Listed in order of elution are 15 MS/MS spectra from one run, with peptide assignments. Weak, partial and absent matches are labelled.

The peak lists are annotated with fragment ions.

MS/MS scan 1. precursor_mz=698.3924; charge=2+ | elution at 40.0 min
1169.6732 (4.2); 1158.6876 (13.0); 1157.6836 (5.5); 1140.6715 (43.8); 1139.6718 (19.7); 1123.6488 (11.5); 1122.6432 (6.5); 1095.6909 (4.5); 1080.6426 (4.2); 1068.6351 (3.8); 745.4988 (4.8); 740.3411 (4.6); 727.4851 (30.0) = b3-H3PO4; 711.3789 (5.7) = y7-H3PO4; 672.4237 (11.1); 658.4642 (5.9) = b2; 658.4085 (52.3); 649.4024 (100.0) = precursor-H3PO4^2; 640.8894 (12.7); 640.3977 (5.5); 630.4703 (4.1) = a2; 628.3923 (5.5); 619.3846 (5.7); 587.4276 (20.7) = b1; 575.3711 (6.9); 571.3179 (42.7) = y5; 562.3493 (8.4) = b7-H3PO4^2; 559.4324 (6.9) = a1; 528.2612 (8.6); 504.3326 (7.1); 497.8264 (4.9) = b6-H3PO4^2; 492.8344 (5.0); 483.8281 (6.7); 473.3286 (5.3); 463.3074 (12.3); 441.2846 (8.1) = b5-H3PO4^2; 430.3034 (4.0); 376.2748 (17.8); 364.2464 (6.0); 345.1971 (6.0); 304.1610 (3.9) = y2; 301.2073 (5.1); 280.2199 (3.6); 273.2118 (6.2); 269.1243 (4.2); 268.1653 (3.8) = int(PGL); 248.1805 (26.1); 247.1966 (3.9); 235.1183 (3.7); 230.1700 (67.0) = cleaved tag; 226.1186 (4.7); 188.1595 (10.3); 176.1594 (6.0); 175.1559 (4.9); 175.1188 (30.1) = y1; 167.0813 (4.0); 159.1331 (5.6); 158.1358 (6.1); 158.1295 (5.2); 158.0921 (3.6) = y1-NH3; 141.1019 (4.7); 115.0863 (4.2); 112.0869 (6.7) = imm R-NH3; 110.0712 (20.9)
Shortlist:
- [TMT6plex]-K[TMT6plex]AS[Phospho]PGLER [secure, 99%]
Formula: C52[13C]8H105N14[15N]2O19P | Taxon: Homo sapiens

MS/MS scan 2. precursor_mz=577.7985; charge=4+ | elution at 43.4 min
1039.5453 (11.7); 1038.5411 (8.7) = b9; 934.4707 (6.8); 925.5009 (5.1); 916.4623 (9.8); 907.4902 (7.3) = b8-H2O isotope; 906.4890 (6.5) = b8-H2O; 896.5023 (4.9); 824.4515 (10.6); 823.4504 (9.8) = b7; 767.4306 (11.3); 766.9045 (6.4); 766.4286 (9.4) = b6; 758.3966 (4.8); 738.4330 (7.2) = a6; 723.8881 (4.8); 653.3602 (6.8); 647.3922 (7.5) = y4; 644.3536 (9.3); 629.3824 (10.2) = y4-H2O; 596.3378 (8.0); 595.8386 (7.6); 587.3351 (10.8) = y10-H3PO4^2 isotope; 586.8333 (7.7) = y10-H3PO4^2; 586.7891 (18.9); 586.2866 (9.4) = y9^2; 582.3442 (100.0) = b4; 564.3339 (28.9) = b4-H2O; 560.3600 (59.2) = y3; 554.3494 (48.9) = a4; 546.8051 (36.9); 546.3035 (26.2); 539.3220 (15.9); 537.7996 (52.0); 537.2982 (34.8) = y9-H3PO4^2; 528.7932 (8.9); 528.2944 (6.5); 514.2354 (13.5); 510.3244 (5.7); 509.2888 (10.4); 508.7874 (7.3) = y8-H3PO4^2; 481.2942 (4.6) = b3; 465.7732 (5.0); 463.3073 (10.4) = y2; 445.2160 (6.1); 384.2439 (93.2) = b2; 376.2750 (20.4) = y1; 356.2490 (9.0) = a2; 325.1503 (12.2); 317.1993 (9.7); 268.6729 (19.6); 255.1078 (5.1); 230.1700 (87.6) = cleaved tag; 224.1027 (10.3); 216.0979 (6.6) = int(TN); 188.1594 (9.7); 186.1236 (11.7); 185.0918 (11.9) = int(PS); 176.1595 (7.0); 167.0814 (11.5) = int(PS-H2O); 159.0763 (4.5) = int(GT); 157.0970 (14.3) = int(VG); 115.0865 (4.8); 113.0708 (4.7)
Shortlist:
- [TMT6plex]-PGPTPSGTNVGS[Phospho]SGRSPSK[TMT6plex] [uncertain, 40%]
- [TMT6plex]-PGPTPSGTNVGSSGRS[Phospho]PSK[TMT6plex] [outside chance, 30%]
- [TMT6plex]-PGPTPSGTNVGSS[Phospho]GRSPSK[TMT6plex] [outside chance, 30%]
Too few site-determining ions to place the modification firmly.
Taxon: Homo sapiens

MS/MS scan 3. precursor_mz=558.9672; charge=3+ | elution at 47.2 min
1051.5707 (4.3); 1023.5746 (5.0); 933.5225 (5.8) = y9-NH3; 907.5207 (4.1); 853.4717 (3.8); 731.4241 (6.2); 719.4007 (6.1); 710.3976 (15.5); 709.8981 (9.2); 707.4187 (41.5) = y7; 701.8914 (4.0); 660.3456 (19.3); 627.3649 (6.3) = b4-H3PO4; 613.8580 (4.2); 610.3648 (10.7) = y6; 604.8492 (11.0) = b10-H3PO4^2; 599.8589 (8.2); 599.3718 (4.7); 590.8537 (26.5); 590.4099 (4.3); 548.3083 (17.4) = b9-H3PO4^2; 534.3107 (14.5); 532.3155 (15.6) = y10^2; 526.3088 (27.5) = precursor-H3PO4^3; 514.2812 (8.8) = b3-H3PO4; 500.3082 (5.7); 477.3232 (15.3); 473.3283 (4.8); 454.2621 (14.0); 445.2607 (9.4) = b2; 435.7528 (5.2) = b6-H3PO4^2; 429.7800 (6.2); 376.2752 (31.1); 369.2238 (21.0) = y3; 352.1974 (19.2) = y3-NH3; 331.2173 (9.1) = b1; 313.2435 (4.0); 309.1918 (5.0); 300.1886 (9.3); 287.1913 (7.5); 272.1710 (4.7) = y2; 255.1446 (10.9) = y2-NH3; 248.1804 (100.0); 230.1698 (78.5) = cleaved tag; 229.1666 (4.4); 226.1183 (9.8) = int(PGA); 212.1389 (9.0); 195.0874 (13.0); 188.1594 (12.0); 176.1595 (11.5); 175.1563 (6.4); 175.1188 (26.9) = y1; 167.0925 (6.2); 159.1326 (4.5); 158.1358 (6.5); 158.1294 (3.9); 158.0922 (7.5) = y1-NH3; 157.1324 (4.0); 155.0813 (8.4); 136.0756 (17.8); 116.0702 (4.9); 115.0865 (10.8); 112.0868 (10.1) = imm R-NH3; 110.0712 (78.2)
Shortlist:
- [TMT6plex]-TNS[Phospho]LSRPGALPPR [secure, 98%]
Formula: C66[13C]4H121N21[15N]O23P | Taxon: Homo sapiens

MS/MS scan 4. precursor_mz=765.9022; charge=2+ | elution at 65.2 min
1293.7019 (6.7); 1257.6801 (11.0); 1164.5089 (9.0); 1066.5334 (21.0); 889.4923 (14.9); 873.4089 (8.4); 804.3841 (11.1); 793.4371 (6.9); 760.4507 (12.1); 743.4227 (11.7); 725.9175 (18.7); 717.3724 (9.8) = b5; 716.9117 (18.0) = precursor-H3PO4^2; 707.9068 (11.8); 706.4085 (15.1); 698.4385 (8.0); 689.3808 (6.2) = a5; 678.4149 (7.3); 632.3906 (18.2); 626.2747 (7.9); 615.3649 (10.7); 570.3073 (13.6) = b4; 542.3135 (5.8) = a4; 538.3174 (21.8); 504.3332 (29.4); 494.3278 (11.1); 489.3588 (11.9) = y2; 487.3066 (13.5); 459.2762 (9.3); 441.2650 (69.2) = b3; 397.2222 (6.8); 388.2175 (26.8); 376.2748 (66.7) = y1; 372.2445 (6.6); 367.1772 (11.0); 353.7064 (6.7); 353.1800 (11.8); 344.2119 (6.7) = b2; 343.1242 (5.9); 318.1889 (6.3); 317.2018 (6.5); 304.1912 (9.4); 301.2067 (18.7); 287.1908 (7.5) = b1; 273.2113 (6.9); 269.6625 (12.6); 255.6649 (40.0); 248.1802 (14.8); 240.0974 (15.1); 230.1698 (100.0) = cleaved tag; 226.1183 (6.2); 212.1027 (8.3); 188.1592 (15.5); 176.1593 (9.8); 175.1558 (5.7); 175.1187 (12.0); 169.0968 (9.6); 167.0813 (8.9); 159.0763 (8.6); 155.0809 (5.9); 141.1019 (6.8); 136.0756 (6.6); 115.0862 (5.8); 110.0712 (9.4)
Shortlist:
- [TMT6plex]-GGPEFS[Phospho]SALK[TMT6plex] [uncertain, 55%]
- [TMT6plex]-GGPEFSS[Phospho]ALK[TMT6plex] [uncertain, 45%]
Too few site-determining ions to place the modification firmly.
Taxon: Homo sapiens

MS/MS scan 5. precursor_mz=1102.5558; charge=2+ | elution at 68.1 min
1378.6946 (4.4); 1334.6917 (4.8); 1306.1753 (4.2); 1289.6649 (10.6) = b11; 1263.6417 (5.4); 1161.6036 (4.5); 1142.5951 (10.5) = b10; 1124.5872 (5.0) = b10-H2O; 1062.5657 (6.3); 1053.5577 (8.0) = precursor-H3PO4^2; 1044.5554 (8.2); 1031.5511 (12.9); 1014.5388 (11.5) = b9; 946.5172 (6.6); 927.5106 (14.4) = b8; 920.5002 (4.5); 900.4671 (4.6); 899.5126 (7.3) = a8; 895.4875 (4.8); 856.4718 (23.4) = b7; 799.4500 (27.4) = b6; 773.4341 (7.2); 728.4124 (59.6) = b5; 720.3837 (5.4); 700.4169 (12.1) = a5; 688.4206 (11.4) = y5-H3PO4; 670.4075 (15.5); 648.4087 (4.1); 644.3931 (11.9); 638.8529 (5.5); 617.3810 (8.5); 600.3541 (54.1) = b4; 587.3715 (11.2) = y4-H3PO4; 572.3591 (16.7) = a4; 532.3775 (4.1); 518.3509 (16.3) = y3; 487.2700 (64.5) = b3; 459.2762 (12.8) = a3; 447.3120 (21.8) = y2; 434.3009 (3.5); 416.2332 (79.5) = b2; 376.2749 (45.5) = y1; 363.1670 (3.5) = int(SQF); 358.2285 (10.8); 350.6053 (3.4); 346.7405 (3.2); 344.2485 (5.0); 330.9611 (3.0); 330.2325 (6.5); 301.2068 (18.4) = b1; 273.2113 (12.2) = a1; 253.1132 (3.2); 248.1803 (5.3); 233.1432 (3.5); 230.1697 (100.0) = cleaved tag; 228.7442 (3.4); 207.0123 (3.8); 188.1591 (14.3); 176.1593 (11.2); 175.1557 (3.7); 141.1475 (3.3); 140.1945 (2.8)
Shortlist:
- [TMT6plex]-ADALQAGASQFETS[Phospho]AAK[TMT6plex] [probable, 85%]
- [TMT6plex]-ADALQAGASQFET[Phospho]SAAK[TMT6plex] [outside chance, 10%]
Too few site-determining ions to place the modification firmly.
Formula: C86[13C]8H153N22[15N]2O34P

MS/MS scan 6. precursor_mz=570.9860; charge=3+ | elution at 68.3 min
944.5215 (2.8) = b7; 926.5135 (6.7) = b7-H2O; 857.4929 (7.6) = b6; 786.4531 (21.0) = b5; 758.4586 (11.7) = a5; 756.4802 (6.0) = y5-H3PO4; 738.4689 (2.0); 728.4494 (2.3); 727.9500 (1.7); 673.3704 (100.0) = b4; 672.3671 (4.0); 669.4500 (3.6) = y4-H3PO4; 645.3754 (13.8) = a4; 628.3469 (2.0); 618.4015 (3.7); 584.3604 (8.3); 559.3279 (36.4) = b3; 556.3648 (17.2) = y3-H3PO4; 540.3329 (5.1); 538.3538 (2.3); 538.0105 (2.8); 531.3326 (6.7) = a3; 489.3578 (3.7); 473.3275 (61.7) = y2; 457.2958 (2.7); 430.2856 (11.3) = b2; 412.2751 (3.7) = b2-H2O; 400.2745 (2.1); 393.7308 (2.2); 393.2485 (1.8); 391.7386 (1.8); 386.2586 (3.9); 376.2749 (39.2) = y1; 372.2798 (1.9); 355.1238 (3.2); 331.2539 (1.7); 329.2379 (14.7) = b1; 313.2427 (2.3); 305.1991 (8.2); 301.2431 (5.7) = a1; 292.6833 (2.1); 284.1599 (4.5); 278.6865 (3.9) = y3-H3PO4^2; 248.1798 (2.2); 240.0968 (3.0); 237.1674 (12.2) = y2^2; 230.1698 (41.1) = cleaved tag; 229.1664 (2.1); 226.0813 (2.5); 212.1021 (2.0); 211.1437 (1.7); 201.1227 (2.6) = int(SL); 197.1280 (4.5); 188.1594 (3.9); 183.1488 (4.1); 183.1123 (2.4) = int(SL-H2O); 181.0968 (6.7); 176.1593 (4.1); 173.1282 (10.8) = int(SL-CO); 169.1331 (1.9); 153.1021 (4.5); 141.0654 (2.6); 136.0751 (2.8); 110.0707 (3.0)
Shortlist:
- [TMT6plex]-VTENLASLT[Phospho]PK[TMT6plex] [secure, 99%]
Formula: C67[13C]8H130N15[15N]2O25P | Taxon: Homo sapiens

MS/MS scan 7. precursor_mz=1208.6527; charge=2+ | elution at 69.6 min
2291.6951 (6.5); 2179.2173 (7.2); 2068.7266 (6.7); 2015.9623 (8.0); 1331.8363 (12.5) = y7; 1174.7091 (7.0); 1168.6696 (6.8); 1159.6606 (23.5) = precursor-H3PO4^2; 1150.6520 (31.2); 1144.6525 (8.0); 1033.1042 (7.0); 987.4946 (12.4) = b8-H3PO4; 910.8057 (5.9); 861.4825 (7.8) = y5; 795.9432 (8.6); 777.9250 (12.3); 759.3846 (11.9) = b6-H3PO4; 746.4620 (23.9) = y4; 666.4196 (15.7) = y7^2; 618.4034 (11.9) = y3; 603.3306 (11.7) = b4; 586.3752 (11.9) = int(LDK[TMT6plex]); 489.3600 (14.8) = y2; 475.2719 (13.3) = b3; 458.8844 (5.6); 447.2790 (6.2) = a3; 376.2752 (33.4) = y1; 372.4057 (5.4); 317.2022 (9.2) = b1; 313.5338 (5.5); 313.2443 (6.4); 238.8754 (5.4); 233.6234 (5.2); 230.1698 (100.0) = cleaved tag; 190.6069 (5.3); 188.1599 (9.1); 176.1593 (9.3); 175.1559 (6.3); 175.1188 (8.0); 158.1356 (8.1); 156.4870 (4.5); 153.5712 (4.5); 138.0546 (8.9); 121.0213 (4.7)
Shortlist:
- [TMT6plex]-SASQS[Phospho]SLDK[TMT6plex]LDQELK[TMT6plex] [uncertain, 55%]
- [TMT6plex]-SASQSS[Phospho]LDK[TMT6plex]LDQELK[TMT6plex] [uncertain, 45%]
Too few site-determining ions to place the modification firmly.
Taxon: Homo sapiens

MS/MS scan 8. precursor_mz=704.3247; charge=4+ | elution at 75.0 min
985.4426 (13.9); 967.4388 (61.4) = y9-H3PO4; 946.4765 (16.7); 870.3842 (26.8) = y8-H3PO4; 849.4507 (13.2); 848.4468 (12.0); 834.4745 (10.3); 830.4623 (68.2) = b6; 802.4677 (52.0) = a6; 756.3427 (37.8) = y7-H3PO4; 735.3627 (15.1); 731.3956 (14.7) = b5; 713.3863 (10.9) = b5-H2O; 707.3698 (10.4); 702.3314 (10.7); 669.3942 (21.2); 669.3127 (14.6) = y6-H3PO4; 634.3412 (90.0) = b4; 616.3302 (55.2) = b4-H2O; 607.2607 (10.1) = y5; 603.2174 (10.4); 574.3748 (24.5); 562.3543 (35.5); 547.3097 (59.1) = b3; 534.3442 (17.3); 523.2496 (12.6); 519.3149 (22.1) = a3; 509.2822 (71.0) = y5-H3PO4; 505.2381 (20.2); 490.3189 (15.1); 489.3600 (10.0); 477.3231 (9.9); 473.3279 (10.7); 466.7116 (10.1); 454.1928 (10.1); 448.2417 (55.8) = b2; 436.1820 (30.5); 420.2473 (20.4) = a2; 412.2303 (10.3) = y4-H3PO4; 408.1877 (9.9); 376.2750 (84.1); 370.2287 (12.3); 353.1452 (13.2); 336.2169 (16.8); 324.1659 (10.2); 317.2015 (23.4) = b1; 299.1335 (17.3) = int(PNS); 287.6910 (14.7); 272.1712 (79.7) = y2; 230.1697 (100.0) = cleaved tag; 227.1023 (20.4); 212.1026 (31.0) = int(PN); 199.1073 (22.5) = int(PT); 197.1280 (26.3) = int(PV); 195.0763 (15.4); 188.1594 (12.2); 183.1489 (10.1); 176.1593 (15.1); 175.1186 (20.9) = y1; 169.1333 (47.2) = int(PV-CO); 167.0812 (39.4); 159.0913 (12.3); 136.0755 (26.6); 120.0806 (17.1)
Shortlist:
- [TMT6plex]-SMVSPVPS[Phospho]PTGTISVPNSC[Carbamidomethyl]PAS[Phospho]PR [favoured, 70%]
- [TMT6plex]-SMVSPVPSPTGTIS[Phospho]VPNSC[Carbamidomethyl]PAS[Phospho]PR [outside chance, 15%]
- [TMT6plex]-SMVSPVPSPTGT[Phospho]ISVPNSC[Carbamidomethyl]PAS[Phospho]PR [outside chance, 5%]
- [TMT6plex]-SMVSPVPSPT[Phospho]GTISVPNSC[Carbamidomethyl]PAS[Phospho]PR [outside chance, 5%]
Too few site-determining ions to place the modification firmly.
Taxon: Homo sapiens

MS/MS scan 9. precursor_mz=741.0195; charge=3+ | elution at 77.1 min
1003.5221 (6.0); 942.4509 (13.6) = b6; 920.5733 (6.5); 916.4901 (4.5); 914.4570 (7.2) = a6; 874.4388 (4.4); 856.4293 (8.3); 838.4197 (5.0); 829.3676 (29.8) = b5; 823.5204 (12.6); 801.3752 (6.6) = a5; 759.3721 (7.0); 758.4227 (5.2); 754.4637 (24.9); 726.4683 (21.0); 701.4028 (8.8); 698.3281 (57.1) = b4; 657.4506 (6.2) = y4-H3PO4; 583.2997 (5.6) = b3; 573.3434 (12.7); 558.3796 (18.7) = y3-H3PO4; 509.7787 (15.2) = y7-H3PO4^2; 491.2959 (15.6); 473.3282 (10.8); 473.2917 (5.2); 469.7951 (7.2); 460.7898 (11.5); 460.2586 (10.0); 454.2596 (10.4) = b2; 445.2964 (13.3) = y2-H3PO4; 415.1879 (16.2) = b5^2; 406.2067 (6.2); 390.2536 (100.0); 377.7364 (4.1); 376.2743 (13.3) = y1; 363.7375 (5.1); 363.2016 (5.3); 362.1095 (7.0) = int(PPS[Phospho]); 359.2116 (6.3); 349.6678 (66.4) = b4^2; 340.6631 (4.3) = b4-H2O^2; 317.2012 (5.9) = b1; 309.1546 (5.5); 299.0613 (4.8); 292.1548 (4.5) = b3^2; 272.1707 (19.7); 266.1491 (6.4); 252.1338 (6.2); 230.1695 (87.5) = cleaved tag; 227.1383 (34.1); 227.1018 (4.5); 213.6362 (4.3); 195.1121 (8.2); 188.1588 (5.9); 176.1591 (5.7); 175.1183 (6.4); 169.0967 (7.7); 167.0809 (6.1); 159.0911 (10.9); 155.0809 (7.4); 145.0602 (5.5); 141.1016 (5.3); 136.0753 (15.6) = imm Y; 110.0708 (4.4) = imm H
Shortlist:
- [TMT6plex]-SHEDMLYPPS[Phospho]VLS[Phospho]K[TMT6plex] [favoured, 65%]
- [TMT6plex]-SHEDMLY[Phospho]PPSVLS[Phospho]K[TMT6plex] [outside chance, 35%]
Too few site-determining ions to place the modification firmly.
Taxon: Homo sapiens

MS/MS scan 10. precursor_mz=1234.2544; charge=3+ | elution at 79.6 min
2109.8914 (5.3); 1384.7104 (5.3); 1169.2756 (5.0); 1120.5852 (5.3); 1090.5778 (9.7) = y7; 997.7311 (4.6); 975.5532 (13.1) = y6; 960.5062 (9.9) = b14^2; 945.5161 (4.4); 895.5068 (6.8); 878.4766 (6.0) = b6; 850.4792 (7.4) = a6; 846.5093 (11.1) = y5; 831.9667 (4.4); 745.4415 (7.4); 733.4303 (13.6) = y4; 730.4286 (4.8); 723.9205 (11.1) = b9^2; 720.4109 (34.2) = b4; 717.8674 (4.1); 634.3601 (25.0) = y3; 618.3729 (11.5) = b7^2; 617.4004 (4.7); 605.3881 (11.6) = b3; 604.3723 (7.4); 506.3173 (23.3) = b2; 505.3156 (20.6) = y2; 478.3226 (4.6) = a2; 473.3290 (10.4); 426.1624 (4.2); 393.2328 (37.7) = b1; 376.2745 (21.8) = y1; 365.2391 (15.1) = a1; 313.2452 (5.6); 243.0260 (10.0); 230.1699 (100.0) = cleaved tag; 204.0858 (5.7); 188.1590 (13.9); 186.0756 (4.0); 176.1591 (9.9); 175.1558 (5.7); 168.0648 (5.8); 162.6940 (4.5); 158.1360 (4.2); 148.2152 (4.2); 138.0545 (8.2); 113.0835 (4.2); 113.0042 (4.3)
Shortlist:
- [TMT6plex]-YLVDGTK[TMT6plex]PNAGSEEIS[Phospho]S[Phospho]EDDELVEEK[TMT6plex] [probable, 85%]
- [TMT6plex]-YLVDGTK[TMT6plex]PNAGS[Phospho]EEIS[Phospho]SEDDELVEEK[TMT6plex] [outside chance, 5%]
- [TMT6plex]-YLVDGTK[TMT6plex]PNAGS[Phospho]EEISS[Phospho]EDDELVEEK[TMT6plex] [outside chance, 5%]
Too few site-determining ions to place the modification firmly.
Formula: C144[13C]12H251N32[15N]3O63P2 | Taxon: Homo sapiens

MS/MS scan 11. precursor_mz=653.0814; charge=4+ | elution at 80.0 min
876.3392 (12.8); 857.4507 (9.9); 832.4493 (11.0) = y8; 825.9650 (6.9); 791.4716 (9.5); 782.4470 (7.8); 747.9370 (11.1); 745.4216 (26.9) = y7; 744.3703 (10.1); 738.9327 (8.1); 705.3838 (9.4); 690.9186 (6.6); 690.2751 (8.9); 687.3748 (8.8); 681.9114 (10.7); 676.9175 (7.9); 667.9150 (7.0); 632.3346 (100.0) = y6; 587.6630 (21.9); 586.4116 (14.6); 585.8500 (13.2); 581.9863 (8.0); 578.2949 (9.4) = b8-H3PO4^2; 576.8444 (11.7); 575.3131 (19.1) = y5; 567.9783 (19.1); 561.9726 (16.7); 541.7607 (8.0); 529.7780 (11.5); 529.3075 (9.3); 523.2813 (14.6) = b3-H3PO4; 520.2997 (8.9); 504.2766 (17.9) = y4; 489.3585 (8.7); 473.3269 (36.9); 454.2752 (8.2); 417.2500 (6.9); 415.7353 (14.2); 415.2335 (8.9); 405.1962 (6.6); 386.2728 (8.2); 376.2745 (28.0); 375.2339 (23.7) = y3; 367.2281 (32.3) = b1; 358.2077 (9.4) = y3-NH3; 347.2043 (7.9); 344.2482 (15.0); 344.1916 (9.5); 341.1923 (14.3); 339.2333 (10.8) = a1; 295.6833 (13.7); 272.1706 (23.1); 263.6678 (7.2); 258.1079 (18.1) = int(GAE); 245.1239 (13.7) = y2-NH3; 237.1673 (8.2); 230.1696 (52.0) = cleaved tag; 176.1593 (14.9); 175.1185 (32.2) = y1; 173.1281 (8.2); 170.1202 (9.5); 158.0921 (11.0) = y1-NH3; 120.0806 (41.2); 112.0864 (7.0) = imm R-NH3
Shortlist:
- [TMT6plex]-HSS[Phospho]IS[Phospho]PVRLPLNSSLGAELSR [uncertain, 50%]
- [TMT6plex]-HS[Phospho]SIS[Phospho]PVRLPLNSSLGAELSR [uncertain, 45%]
Too few site-determining ions to place the modification firmly.
Taxon: Homo sapiens

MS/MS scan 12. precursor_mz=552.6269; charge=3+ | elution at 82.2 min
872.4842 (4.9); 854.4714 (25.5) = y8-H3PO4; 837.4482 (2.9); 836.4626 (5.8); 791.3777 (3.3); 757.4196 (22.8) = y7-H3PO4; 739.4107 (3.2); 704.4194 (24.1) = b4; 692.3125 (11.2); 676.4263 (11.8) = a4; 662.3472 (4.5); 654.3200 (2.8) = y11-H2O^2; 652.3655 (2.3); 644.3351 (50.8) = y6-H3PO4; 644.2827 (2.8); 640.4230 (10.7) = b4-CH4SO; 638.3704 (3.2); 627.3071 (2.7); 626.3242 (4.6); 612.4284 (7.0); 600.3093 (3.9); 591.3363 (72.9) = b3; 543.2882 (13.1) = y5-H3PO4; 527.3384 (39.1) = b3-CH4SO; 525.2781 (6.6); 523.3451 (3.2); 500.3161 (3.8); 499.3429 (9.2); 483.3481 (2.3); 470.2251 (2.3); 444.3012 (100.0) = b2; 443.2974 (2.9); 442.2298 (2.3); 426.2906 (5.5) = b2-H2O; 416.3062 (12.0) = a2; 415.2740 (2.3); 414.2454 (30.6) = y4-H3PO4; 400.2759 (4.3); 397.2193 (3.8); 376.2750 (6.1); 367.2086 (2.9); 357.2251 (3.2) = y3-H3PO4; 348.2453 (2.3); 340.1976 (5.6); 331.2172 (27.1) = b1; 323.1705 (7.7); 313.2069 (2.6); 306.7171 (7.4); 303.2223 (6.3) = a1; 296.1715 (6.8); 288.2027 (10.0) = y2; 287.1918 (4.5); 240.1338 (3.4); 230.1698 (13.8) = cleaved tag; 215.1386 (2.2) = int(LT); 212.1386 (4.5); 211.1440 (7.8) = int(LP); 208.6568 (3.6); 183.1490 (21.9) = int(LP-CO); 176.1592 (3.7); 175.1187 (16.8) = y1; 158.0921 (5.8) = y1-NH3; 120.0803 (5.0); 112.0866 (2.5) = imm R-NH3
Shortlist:
- [TMT6plex]-TLM[Oxidation]LPLTEGS[Phospho]LR [secure, 99%]
Formula: C66[13C]4H124N16[15N]O24PS | Taxon: Homo sapiens

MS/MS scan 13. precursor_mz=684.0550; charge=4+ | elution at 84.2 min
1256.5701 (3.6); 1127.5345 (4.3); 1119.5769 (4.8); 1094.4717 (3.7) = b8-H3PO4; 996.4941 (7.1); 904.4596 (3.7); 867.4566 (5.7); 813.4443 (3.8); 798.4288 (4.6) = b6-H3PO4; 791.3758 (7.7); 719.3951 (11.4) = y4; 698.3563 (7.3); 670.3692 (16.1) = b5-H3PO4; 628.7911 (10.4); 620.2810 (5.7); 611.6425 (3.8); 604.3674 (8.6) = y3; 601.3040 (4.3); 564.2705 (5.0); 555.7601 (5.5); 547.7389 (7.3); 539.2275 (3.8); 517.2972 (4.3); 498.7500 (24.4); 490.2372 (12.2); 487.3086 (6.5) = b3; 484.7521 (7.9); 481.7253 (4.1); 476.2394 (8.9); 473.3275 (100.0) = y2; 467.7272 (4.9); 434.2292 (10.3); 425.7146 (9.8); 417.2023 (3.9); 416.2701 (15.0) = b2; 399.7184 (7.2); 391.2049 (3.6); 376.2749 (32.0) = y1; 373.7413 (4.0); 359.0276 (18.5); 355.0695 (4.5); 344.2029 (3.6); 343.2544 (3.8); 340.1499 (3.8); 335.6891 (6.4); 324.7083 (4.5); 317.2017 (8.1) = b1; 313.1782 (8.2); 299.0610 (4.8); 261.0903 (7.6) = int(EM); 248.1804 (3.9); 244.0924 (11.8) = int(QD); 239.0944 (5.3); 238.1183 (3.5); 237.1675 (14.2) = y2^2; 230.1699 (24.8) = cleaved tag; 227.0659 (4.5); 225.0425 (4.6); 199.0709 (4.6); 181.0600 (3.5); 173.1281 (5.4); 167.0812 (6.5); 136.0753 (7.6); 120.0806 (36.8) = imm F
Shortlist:
- [TMT6plex]-SVAS[Phospho]NQS[Phospho]EMEFSSLQDMPK[TMT6plex] [probable, 90%]
- [TMT6plex]-SVAS[Phospho]NQSEMEFSS[Phospho]LQDMPK[TMT6plex] [outside chance, 5%]
Too few site-determining ions to place the modification firmly.
Formula: C103[13C]8H181N25[15N]2O44P2S2 | Taxon: Homo sapiens

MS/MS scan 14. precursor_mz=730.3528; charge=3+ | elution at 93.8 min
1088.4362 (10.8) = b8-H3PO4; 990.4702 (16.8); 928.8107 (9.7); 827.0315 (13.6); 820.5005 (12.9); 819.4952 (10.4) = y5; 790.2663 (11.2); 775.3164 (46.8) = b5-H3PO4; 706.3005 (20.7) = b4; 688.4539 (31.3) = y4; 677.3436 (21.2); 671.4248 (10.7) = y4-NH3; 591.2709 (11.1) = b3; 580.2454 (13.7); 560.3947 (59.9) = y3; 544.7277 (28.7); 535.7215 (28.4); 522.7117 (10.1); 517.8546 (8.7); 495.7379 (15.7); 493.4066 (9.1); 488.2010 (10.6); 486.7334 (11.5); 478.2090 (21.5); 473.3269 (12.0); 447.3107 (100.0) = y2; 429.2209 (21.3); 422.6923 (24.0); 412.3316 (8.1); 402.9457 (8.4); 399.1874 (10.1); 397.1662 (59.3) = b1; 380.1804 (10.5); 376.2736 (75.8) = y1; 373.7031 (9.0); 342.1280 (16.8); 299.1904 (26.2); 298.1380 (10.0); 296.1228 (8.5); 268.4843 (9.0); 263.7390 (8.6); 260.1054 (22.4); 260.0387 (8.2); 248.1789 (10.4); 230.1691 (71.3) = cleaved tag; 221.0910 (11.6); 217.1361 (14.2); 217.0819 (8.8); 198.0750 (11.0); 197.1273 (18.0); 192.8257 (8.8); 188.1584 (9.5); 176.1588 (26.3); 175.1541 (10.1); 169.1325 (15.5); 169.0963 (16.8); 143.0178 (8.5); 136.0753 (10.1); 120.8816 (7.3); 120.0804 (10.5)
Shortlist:
- [TMT6plex]-S[Phospho]PPDS[Phospho]PTDALMQLAK[TMT6plex] [secure, 98%]
Formula: C83[13C]8H153N19[15N]2O34P2S | Taxon: Homo sapiens

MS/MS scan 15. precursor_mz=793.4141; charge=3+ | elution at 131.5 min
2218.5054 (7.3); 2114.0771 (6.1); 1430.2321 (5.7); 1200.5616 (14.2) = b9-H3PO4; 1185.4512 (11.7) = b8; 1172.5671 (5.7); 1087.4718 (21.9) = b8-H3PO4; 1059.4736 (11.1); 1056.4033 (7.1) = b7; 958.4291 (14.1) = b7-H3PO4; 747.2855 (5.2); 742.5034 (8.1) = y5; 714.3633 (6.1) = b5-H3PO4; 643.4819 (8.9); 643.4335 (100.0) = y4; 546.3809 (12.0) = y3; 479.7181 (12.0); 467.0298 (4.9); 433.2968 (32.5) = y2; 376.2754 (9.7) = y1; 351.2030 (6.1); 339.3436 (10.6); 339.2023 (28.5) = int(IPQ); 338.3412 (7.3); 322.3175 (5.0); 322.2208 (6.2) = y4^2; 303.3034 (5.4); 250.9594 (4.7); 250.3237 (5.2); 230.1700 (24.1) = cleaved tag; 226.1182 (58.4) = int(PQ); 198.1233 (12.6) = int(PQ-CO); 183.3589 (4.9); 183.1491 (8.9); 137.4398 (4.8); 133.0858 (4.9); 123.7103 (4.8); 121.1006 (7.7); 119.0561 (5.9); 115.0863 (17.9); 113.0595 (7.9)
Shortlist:
- [TMT6plex]-ATNES[Phospho]EDEIPQLVPIGK[TMT6plex] [favoured, 80%]
- [TMT6plex]-AT[Phospho]NESEDEIPQLVPIGK[TMT6plex] [outside chance, 15%]
Too few site-determining ions to place the modification firmly.
Taxon: Homo sapiens

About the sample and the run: Organism of origin: Homo sapiens. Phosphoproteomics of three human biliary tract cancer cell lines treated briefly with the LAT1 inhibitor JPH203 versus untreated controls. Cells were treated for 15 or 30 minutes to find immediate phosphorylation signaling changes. Tryptic phosphopeptides enriched by Fe(III)-IMAC, TMT 10-plex labeled, mixed, high pH C18 fractionated; nano LC-MS/MS on Q Exactive, MS2-based TMT quantitation. Recorded for this sample: material: biliary tract cancer cells; strain: KKU-213; time: 30 min; extract: Fe(III)-IMAC phosphopeptide enrichment. The protease here was trypsin. The instrument was Q Exactive.